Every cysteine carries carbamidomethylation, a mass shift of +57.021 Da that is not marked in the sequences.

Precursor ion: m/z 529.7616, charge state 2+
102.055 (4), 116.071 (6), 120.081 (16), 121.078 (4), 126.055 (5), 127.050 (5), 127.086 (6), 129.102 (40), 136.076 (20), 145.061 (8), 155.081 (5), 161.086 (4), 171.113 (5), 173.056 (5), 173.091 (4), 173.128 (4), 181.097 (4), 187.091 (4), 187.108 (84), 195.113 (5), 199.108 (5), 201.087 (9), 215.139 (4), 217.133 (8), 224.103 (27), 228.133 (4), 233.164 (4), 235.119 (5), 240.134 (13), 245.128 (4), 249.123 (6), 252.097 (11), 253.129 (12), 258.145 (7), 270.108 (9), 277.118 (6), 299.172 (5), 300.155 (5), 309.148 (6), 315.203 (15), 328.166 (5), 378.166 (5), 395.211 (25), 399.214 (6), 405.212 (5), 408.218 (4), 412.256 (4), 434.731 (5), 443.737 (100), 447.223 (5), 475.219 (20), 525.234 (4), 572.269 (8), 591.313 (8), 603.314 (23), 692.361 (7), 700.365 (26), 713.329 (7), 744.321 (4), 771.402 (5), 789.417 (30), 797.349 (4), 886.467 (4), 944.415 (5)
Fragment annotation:
* 102.055 = E immonium
* 120.081 = F immonium
* 127.086 = int(GP-CO)
* 145.061 = a2
* 155.081 = int(GP)
* 171.113 = int(PT-CO)
* 173.056 = b2
* 181.097 = int(PT-H2O)
* 187.108 = y2
* 195.113 = int(PP)
* 199.108 = int(PT)
* 240.134 = int(EK-H2O)
* 249.123 = int(TF)
* 252.097 = b3-H2O
* 258.145 = int(EK)
* 270.108 = b3
* 277.118 = int(FE)
* 315.203 = y3
* 378.166 = int(TFE)
* 395.211 = y7++
* 405.212 = int(FEK)
* 434.731 = y8-H2O++
* 443.737 = y8++
* 475.219 = int(PTFE)
* 572.269 = int(PPTFE)
* 591.313 = y5
* 603.314 = int(PTFEK)
* 692.361 = y6
* 700.365 = int(PPTFEK)
* 744.321 = b7
* 771.402 = y7-H2O
* 789.417 = y7
* 886.467 = y8
Assignment: DGPPTFEKPA, 99%
Monoisotopic mass: 1057.5080 Da | Precursor mass error: +0.6 ppm | Matched intensity: 68% | Bonds covered: 6 of 9 | Species: Physcomitrium patens | Neutral mass: 1057.509 Da | Peptide ends: one end was not made by the enzyme | Residues the ladder does not order: D1-G2, F6-E7, P9-A10

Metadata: Sample species: Physcomitrium patens. The sample: material: protonema; treatment: high light; time: 1 h; mixed genotypes: wild type background (plastid roGFP2 sensor line) and gr1 knockout. The protein sample was treated with trypsin for digestion. Acquisition: HCD on Q Exactive.